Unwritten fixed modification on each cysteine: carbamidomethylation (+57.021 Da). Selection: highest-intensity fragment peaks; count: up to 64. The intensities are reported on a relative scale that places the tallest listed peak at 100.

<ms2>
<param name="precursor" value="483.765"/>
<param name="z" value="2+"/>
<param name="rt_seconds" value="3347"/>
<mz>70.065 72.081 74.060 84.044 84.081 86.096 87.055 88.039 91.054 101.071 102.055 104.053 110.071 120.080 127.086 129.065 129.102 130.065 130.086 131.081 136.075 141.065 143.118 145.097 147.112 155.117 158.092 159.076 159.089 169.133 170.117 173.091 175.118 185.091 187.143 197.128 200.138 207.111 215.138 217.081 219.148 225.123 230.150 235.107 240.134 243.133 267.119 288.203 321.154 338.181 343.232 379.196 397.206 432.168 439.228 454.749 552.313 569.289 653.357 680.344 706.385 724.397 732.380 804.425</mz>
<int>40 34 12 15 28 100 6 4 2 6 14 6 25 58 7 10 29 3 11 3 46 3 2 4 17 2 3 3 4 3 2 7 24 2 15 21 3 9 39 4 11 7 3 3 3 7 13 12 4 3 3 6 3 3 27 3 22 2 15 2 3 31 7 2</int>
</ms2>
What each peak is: y1 at 175.12; y2 at 338.18; y3 at 439.23; y4 at 552.31; y5 at 653.36; y6 at 724.40; b2 at 243.13; y1-NH3 at 158.09; y2-NH3 at 321.15; y6-H2O at 706.39; b2-H2O at 225.12; b4-H2O at 397.21; a1 at 102.06; a2 at 215.14; int. AT-CO at 145.10; int. AT at 173.09; imm(T) at 74.06; imm(E-H2O) at 84.04; imm(L/I) at 86.10; imm(Y) at 136.08
Candidate: EIATITYR
Est. probability: 99%
Formula: C43H71N11O14; Calculated mass: 965.5182 Da; Intensity explained: 47%; Bonds covered: 6 of 7; Protein: Homoserine O-acetyltransferase,L-serine/homoserine O-acetyltransferase,Serine O-succinyltransferase (MEDL_53399, A0A8S3U6C0); Residues: 314-321; Species: Mytilus edulis; Precursor neutral mass: 965.515 Da; Residues the ladder does not order: E1-I2

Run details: Origin (species): Mytilus edulis. Proteolysis: trypsin. Analysis was carried out on Q Exactive.